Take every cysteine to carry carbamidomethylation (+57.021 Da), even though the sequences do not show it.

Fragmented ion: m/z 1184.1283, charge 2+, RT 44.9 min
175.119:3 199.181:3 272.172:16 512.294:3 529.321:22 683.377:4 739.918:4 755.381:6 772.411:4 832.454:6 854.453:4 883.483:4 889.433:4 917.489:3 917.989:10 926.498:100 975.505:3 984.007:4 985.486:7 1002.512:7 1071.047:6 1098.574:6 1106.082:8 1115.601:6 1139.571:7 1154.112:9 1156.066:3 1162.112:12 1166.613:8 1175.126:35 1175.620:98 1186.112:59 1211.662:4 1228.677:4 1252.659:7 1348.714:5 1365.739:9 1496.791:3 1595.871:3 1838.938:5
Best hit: IISSDSTGQLHLLMVNETRPR 99%
Modifications: none | Explained intensity: 80% | Backbone bonds with an ion: 14 of 20 | From protein: Diphthine methyltransferase (DPH7, Q9BTV6) | Protein positions: 164-184 | Protein's organism: Homo sapiens | Observed mass: 2366.242 Da | Residues whose order the peaks leave open: S6-T7, G8-Q9, N16-E17, T18-R19
Ions assigned: {"175.119": "y1", "199.181": "a2", "272.172": "y2", "512.294": "y4-NH3", "529.321": "y4", "683.377": "b13 2+", "739.918": "y12 2+", "755.381": "y6-NH3", "772.411": "y6", "832.454": "y14 2+", "854.453": "y7-NH3", "889.433": "b9", "917.489": "y16-H2O 2+", "917.989": "y16-NH3 2+", "926.498": "y16 2+", "975.505": "y17-NH3 2+", "984.007": "y17 2+", "985.486": "b10-NH3", "1002.512": "b10", "1071.047": "y19 2+", "1098.574": "y9-NH3", "1115.601": "y9", "1139.571": "b11", "1175.126": "precursor-H2O 2+", "1175.620": "precursor-NH3 2+", "1211.662": "y10-NH3", "1228.677": "y10", "1252.659": "b12", "1348.714": "b13-NH3", "1365.739": "b13", "1496.791": "b14", "1595.871": "b15", "1838.938": "b17"}

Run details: The material is from Homo sapiens. The proteins had been digested by trypsin. Fragmentation = HCD.